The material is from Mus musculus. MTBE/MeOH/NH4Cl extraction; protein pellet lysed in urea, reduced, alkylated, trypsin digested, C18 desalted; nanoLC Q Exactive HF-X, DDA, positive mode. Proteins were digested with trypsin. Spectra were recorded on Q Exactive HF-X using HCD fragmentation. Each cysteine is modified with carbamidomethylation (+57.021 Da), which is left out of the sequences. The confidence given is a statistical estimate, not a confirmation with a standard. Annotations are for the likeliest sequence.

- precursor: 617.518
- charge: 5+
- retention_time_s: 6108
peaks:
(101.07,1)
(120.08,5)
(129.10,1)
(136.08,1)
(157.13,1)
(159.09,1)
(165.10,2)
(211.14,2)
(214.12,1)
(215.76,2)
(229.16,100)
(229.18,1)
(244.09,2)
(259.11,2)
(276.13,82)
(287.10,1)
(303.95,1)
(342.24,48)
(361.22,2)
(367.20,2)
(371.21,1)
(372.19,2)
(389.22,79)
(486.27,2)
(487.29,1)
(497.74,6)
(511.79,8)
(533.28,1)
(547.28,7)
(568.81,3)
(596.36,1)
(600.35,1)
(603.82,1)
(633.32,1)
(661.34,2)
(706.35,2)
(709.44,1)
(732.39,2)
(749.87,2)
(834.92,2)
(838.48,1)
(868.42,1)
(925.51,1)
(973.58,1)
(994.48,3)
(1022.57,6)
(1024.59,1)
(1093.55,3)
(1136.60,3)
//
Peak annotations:
m/z 596.36: y5
m/z 709.44: y6 +I
m/z 838.48: y7 +E
m/z 925.51: y8 +S
m/z 1022.57: y9 +P
m/z 511.79: y9++
m/z 1136.60: y10 +N
m/z 568.81: y10++
m/z 633.32: b5
m/z 732.39: b6 +V
m/z 994.48: b8 +FD
m/z 497.74: b8++
m/z 1093.55: b9 +V
m/z 547.28: b9++
m/z 603.82: b10++ +L
m/z 661.34: b11++ +D
m/z 868.42: b15++
m/z 129.10: y1-H2O
m/z 101.07: imm. Q
m/z 120.08: imm. F
m/z 136.08: imm. Y
Candidate: KGHFYVFDVLDQDGNIVNPSEIQAHLK
Probability correct: 90%
Modified residues: none
Molecular formula: C140H211N37O42
Calculated mass: 3082.5512 Da
Share of listed intensity explained: 15%
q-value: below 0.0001
Protein's organism: Mus musculus
Measured neutral mass: 3082.554 Da
Order not fixed by the main ion series: K1-Y5, F7-D8, Q12-N15, I16-V17, Q23-K27